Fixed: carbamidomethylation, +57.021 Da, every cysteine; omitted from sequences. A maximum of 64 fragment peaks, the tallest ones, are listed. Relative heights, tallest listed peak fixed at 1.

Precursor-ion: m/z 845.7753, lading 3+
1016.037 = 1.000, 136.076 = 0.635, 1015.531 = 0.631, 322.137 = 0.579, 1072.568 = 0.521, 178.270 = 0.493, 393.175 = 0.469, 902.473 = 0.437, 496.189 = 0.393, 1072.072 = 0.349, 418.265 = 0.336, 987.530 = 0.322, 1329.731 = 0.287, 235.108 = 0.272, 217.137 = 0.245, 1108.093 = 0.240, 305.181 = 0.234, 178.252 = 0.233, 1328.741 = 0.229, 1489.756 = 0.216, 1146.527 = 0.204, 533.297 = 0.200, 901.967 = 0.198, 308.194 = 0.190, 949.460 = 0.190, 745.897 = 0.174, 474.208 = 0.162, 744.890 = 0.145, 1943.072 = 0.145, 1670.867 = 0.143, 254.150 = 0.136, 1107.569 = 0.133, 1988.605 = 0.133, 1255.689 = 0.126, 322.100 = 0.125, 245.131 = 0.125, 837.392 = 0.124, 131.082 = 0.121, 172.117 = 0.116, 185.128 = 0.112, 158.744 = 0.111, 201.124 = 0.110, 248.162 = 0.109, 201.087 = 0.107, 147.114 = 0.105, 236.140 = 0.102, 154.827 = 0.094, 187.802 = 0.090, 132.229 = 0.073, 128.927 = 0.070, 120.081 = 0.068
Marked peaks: 131.082 [a2], 136.076 [Imm-Y], 147.114 [y1], 201.124 [y4-17^2], 248.162 [y2], 305.181 [y3], 322.137 [b3], 393.175 [b4], 418.265 [y4], 533.297 [y5], 744.890 [y13^2], 901.967 [y17^2], 1015.531 [y20^2], 1016.037 [y20^2 13C], 1072.072 [y21^2], 1072.568 [y21^2 13C], 1328.741 [y12]
First choice: SAYALGGLGSGICPNKETLIDLGTK
Probability: 90%
Modified residues: only the fixed ones
Chemical formula: C110H183N29O37S
Calculated monoisotopic mass: 2534.3050 Da
Error: -0.4 ppm
From protein: Carbamoyl-phosphate synthase [ammonia], mitochondrial (Cps1, Q8C196)
Location: 588-612
Observed mass: 2534.304 Da

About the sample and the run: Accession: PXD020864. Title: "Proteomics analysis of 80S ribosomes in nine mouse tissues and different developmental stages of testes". The sample was obtained from Mus musculus. Experimental condition: material: liver; time: adult; extract: 80S ribosome (monosome) proteins. Enzymatic digestion was performed using trypsin. Mass spectrometer Orbitrap Fusion Lumos, fragmentation HCD.